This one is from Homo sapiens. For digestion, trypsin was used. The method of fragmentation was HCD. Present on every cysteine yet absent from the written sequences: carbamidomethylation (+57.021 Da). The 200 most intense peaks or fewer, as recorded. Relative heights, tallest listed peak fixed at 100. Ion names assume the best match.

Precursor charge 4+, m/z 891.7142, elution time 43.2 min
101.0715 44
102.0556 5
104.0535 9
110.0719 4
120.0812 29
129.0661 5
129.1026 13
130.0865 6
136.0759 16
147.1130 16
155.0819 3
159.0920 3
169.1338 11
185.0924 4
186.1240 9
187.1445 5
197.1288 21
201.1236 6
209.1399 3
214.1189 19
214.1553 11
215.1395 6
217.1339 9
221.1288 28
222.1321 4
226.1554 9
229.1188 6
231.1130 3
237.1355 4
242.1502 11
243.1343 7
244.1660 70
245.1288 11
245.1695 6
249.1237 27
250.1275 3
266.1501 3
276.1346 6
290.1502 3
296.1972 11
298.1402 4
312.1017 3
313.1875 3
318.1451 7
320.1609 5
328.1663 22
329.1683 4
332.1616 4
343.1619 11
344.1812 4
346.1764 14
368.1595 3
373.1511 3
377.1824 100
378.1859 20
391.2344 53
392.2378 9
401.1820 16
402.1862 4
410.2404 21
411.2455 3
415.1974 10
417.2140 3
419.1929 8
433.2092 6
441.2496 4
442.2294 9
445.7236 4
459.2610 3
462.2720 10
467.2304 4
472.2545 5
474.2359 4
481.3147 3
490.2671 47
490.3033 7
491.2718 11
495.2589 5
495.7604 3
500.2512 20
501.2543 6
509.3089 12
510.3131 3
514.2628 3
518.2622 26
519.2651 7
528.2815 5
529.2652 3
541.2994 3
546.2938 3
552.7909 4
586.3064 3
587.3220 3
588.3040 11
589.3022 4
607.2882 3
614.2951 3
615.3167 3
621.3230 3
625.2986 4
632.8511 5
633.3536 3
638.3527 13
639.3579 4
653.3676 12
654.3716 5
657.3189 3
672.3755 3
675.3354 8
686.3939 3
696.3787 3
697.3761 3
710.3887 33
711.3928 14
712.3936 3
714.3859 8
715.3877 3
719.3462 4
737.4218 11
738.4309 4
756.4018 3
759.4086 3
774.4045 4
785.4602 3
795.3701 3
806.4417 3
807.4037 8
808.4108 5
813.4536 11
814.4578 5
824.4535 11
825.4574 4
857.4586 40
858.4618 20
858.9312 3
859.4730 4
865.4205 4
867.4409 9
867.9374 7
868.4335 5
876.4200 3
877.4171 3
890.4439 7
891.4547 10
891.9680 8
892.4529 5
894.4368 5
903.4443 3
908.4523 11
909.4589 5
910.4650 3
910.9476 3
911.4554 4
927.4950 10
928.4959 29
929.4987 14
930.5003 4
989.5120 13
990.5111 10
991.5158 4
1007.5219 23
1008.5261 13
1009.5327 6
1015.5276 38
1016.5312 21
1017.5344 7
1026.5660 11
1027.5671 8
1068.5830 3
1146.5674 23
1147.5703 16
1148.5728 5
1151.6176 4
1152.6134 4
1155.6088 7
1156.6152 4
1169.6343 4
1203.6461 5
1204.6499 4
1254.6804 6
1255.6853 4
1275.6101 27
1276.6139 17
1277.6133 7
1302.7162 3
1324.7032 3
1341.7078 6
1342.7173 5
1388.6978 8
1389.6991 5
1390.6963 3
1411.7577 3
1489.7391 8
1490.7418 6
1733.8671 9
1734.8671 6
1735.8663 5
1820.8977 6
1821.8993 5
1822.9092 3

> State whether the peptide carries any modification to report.
No reportable modification.

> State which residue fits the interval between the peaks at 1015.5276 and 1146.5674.
Observed difference: 131.0398. Matching residue: methionine (M). Residue mass: 131.0405.

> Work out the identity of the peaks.
377.1824 b3
244.1660 y2
391.2344 y3
490.2671 b4
101.0715 immonium Q
857.4586 y7
1015.5276 y9
710.3887 y6
928.4959 y8
120.0812 immonium F
221.1288 a2
1275.6101 y11
249.1237 b2
518.2622 PGYTV internal
1146.5674 y10
1007.5219 b9
328.1663 PFT-18 internal
197.1288 VP internal
1016.5312 y9 M+1
410.2404 PVVN internal
378.1859 b3 M+1
858.4618 y7 M+1
214.1189 VN internal
1276.6139 y11 M+1
147.1130 y1
136.0759 immonium Y
1147.5703 y10 M+1
346.1764 PFT internal
929.4987 y8 M+1
711.3928 y6 M+1
989.5120 b9-18
638.3527 PVVNVE internal
1008.5261 b9 M+1
129.1026 y1-18
509.3089 PVVNV internal
653.3676 y5
169.1338 VP-28 internal
296.1972 VPV internal
908.4523 b8
242.1502 QI internal
491.2718 b4 M+1
214.1553 QI-28 internal
588.3040 PFTIE internal
343.1619 NVE internal
245.1288 PF internal
462.2720 a4
990.5111 b9-18 M+1
217.1339 PF-28 internal
104.0535 immonium M
392.2378 y3 M+1
442.2294 VNVE internal
1733.8671 y15
186.1240 VN-28 internal
226.1554 y2-18
867.4409 y15(2+)
419.1929 PGYT internal
807.4037 b7
1388.6978 y12
1489.7391 y13
490.3033 y4
519.2651 PGYTV internal M+1
1277.6133 y11 M+2
318.1451 PGY internal
867.9374 y15(2+) M+1
243.1343 IE internal
1017.5344 y9 M+2
130.0865 y1-17
1734.8671 y15 M+1
1490.7418 y13 M+1
215.1395 TI internal
245.1695 y2 M+1
276.1346 FQ internal
229.1188 VE internal
433.2092 SPFT internal
1009.5327 b9 M+2
201.1236 TV internal
1820.8977 y16
1203.6461 b11
909.4589 b8 M+1
187.1445 TI-28 internal
868.4335 y15(2+) M+2
1389.6991 y12 M+1
1148.5728 y10 M+2
1821.8993 y16 M+1
472.2545 b4-18
102.0556 immonium E
808.4108 b7 M+1
1735.8663 y15 M+2
654.3716 y5 M+1
320.1609 GYV internal
859.4730 y7 M+2
332.1616 SPF internal
185.0924 SP internal
1204.6499 b11 M+1
911.4554 y16(2+) M+1
639.3579 PVVNVE internal M+1
991.5158 b9-18 M+2
930.5003 y8 M+2
329.1683 PFT-18 internal M+1
589.3022 PFTIE internal M+1
222.1321 a2 M+1
344.1812 TIE internal
719.3462 PFTIEM internal
467.2304 FGYV internal
313.1875 VVN internal
250.1275 b2 M+1
411.2455 PVVN internal M+1
231.1130 b2-18
510.3131 PVVNV internal M+1
712.3936 y6 M+2
910.9476 y16(2+)
587.3220 b5
1390.6963 y12 M+2
155.0819 PG internal
615.3167 PGYTVP internal
1302.7162 b12
368.1595 FGY internal
459.2610 PFTI internal
910.4650 b8 M+2
1822.9092 y16 M+2

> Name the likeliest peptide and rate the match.
TFQIPGYTVPVVNVEVSPFTIEMSAFGYVFPK
Assignment confidence: 0.99
Other possibilities: none found

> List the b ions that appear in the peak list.
b2, b3, b4, b5, b7, b8, b9, b11 and b12.

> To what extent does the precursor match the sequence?
A theoretical m/z of 891.7097 puts the error at +5.0 ppm.

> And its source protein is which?
Apolipoprotein B-100 (APOB, P04114), residues 3245 to 3276.

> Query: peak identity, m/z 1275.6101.
m/z 1275.6101 is identified as y11, representing the last 11 residues (EMSAFGYVFPK), charge 1+.